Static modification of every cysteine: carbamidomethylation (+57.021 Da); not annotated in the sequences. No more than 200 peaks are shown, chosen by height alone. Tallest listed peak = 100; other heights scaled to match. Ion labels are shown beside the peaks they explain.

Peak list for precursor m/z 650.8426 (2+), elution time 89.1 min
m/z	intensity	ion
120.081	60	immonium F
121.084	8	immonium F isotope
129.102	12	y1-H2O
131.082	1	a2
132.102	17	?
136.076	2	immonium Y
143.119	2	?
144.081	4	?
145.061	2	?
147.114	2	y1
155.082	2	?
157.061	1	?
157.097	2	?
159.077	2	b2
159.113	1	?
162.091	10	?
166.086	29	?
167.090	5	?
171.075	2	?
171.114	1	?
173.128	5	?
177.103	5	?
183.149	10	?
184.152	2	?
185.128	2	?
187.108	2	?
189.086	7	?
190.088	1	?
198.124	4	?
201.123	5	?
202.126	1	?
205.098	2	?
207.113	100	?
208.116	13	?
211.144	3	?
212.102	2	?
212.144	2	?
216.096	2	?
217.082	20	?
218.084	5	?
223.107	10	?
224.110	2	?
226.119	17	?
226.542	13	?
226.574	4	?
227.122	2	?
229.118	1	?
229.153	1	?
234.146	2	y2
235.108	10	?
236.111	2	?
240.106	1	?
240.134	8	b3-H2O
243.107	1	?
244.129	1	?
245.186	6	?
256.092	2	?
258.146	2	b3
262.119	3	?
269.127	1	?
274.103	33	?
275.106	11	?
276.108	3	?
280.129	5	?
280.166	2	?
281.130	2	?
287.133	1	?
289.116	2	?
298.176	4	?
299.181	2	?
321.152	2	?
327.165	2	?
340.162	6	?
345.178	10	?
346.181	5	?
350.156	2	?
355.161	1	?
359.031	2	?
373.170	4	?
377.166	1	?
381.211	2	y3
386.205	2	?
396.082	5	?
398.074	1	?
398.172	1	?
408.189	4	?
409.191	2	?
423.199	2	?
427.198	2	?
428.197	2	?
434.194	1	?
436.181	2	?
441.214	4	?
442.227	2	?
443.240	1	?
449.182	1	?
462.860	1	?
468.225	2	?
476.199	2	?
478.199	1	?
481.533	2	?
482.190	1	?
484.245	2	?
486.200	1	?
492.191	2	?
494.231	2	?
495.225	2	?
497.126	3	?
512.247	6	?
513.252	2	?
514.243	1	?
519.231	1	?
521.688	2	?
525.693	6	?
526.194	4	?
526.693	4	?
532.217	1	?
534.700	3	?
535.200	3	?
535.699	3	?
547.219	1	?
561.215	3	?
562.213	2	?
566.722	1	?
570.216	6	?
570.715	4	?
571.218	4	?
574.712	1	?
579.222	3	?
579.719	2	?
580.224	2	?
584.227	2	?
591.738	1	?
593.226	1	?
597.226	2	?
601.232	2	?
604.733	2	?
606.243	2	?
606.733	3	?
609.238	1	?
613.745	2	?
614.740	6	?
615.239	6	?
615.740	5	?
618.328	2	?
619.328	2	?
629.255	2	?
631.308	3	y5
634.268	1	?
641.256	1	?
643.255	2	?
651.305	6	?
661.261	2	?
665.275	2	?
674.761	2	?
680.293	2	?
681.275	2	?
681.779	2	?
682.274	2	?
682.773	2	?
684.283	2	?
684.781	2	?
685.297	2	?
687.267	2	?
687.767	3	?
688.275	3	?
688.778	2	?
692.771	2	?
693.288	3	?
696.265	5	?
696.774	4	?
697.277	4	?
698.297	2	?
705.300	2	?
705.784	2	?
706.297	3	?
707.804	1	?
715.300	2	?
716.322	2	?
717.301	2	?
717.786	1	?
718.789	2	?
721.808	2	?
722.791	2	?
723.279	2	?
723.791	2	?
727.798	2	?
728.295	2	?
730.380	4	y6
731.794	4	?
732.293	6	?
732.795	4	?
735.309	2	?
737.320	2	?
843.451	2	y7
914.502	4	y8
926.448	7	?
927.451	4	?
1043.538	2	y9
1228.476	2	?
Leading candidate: ASVEAIVSYFSK
Probability correct: 90%
Modified residues: none | Theoretical neutral mass: 1299.6711 Da | Error: -0.3 ppm | Bond coverage: 9 of 11 | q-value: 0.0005 | Protein match: Uncharacterized protein (CBS1_05195, A0ABX5QSU9) | Residues: 81-92 | Species: Fervidobacterium changbaicum

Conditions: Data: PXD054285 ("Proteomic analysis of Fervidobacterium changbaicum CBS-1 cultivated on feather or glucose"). Species: Fervidobacterium changbaicum. The digestion used trypsin. The mass spectrometer was Orbitrap Exploris 480.